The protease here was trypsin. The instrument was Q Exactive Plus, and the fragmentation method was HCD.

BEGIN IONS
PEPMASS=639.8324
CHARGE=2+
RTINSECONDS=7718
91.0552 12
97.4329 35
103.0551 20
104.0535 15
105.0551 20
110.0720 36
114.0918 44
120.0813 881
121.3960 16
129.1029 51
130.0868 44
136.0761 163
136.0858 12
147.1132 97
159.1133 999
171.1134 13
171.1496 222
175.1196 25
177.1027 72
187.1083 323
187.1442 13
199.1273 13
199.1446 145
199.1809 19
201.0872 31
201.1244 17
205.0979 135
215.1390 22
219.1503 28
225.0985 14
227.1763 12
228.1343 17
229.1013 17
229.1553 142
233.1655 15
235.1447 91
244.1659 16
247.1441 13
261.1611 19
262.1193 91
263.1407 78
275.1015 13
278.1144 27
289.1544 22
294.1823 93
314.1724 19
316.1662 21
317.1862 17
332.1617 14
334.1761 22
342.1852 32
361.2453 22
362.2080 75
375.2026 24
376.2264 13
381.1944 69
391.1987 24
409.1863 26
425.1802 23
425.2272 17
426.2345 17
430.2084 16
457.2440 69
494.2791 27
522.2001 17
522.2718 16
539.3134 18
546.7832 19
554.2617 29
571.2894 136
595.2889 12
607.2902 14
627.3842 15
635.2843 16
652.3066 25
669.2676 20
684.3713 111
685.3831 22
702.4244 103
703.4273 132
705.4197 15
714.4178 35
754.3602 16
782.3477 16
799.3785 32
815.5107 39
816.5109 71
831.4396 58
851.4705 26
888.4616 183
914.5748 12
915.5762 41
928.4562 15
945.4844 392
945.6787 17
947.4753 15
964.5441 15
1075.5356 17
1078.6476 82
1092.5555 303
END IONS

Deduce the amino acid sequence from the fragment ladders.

Converting the precursor at m/z 639.8324 (2+) to neutral mass gives 1277.650 Da.

y ladder as read from the C-terminus, with water plus a proton (19.018) as the base:
y1 147.1132: +128.0954 = K
y2 294.1823: +147.0691 = F
y3 457.2440: +163.0617 = Y
y4 571.2894: +114.0454 = N
y5 684.3713: +113.0819 = L/I
y6 831.4396: +147.0683 = F
y7 888.4616: +57.0220 = G
y8 945.4844: +57.0228 = G
y9 1092.5555: +147.0711 = F
Gap from the last y ion to MH+: 186.10 = perhaps S + V (order unknown)

b series, N-terminal end first, starting from the mass of a proton (1.007):
b2 187.1083: +186.1010 = perhaps S + V (order unknown)
b3 334.1761: +147.0678 = F
b4 391.1987: +57.0226 = G
b6 595.2889: +204.0902 = perhaps F + G (order unknown)

These singly charged ions give only part of the sequence: <186.1010>FGGFLNYFK. L = Leu or Ile.

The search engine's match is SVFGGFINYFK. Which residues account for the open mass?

186.1010 = SV (calculated 186.100)
Whole peptide: calculated 1277.644 Da, measured 1277.650.

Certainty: near certain
Peaks accounted for:
m/z 120.0813: immonium F
m/z 129.1029: y1-H2O
m/z 130.0868: y1-NH3
m/z 136.0761: immonium Y
m/z 147.1132: y1
m/z 159.1133: a2
m/z 177.1027: FG-CO internal
m/z 187.1083: b2
m/z 205.0979: FG internal
m/z 219.1503: VF-CO internal
m/z 228.1343: IN internal
m/z 233.1655: FI-CO internal
m/z 247.1441: VF internal
m/z 261.1611: FI internal
m/z 262.1193: FGG internal
m/z 278.1144: NY internal
m/z 294.1823: y2
m/z 316.1662: b3-H2O
m/z 334.1761: b3
m/z 375.2026: FIN internal
m/z 391.1987: b4
m/z 409.1863: FGGF internal
m/z 425.1802: NYF internal
m/z 430.2084: b5-H2O
m/z 457.2440: y3
m/z 546.7832: y9++
m/z 554.2617: y4-NH3
m/z 571.2894: y4
m/z 595.2889: b6
m/z 684.3713: y5
m/z 831.4396: y6
m/z 888.4616: y7
m/z 928.4562: y8-NH3
m/z 945.4844: y8
m/z 1075.5356: y9-NH3
m/z 1092.5555: y9
Another precursor seems to contribute: VVYVLPMLTIK, charge 2, m/z 638.39; its peaks: b2 199.1446, y3 361.2453, b3 362.2080, y6 702.4244, y7 815.5107, y8 914.5748